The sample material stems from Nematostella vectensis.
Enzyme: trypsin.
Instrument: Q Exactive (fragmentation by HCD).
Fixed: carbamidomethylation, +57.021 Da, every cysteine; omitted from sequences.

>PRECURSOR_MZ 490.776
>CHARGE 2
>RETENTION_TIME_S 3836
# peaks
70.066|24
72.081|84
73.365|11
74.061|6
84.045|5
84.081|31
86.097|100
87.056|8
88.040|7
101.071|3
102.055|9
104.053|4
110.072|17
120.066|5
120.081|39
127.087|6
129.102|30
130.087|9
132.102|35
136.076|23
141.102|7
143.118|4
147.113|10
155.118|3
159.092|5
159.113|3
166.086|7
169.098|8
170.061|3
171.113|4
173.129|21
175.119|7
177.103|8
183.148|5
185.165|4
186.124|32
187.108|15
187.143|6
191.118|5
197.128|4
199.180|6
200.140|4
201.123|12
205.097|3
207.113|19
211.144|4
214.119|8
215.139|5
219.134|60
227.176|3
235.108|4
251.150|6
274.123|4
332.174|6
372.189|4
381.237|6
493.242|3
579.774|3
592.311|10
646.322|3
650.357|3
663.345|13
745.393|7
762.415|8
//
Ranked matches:
- KYSNVAVSL [0.98]
PTMs: none
Molecular formula: C44H73N11O14
Matched intensity: 58%
Backbone bonds with an ion: 5 of 8
Protein: Hemicentin-1-like von Willebrand factor A domain-containing protein (NEMVEDRAFT_v1g207416, A7S664)
Residues: 998-1006
Protein's organism: Nematostella vectensis
Residues whose order the peaks leave open: K1-N4
Explained peaks: 72.081 -> imm. V, 84.081 -> imm. K-NH3, 86.097 -> imm. L/I, 87.056 -> imm. N, 132.102 -> y1, 136.076 -> imm. Y, 143.118 -> internal VA-CO, 159.113 -> internal VS-CO, 169.098 -> internal VS-H2O, 171.113 -> internal VA, 186.124 -> internal NV-CO, 187.108 -> internal VS, 201.123 -> y2-H2O, 214.119 -> internal NV, 219.134 -> y2, 332.174 -> b6(2+), 372.189 -> internal SNVA, 493.242 -> b4, 592.311 -> b5, 646.322 -> b6-NH3, 663.345 -> b6, 745.393 -> b7-NH3, 762.415 -> b7